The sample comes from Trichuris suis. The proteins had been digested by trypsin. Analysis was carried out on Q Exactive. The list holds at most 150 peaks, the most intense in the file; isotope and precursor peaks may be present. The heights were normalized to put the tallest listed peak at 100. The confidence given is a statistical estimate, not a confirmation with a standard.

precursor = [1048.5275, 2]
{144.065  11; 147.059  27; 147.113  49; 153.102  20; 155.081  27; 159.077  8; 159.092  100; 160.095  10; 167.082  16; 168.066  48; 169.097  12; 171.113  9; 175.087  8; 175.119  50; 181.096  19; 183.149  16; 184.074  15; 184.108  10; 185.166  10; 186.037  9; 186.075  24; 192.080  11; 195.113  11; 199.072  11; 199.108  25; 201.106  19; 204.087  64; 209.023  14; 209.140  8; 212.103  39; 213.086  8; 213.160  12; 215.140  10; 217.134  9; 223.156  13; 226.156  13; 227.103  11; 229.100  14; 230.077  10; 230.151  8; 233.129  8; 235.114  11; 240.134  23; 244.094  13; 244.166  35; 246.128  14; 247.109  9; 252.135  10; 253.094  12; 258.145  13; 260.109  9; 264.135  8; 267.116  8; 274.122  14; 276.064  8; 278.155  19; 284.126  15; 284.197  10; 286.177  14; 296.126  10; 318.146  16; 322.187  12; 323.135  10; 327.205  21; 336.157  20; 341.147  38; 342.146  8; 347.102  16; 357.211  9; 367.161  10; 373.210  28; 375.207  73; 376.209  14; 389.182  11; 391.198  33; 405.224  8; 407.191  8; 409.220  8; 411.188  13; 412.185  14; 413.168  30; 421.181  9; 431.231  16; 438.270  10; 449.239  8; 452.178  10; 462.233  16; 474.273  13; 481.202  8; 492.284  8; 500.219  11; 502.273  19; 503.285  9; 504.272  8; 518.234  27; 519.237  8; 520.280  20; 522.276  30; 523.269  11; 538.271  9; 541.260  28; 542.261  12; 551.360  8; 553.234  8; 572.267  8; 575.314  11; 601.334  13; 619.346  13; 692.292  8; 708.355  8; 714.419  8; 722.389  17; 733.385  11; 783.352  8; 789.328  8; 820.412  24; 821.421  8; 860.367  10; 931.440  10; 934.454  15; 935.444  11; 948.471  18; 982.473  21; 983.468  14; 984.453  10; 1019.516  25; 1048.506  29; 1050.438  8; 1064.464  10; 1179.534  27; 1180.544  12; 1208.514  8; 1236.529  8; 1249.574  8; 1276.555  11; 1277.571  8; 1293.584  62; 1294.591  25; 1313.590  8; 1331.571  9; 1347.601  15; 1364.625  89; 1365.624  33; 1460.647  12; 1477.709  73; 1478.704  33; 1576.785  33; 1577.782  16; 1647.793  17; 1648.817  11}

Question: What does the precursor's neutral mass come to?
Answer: 2095.040 Da, i.e. (m/z − 1.00728) × 2.

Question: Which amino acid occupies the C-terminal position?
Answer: Arginine, written R.

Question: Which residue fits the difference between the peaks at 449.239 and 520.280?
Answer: The peaks are 71.041 apart, matching alanine (A) with residue mass 71.037.

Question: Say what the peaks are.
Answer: 175.119: y1, 284.197: internal-LAV, 286.177: internal-TLA, 318.146: b3-H2O, 336.157: b3, 391.198: y3, 431.231: b4-H2O, 449.239: b4, 462.233: y4, 492.284: a5, 502.273: b5-H2O, 520.280: b5, 575.314: y5, 601.334: b6-H2O, 619.346: b6, 714.419: b7-H2O, 733.385: y7, 820.412: y8, 821.421: y8 13C, 931.440: y9-NH3, 948.471: y9, 1019.516: y10, 1179.534: y11, 1180.544: y11 13C, 1276.555: y12-NH3, 1293.584: y12, 1294.591: y12 13C, 1347.601: y13-NH3, 1364.625: y13, 1365.624: y13 13C, 1477.709: y14, 1478.704: y14 13C, 1576.785: y15, 1577.782: y15 13C, 1647.793: y16

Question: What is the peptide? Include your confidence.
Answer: AYTLAVLANC[Carbamidomethyl]AQSGTLATDR
Probability correct: 99%

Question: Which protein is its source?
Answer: Uncharacterized protein (M514_18819, A0A085NHS0), residues 710 to 729; it is shared, with other genes numbering 1.

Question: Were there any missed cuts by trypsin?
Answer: Zero.

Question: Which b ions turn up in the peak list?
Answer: b3, b4, b5 and b6.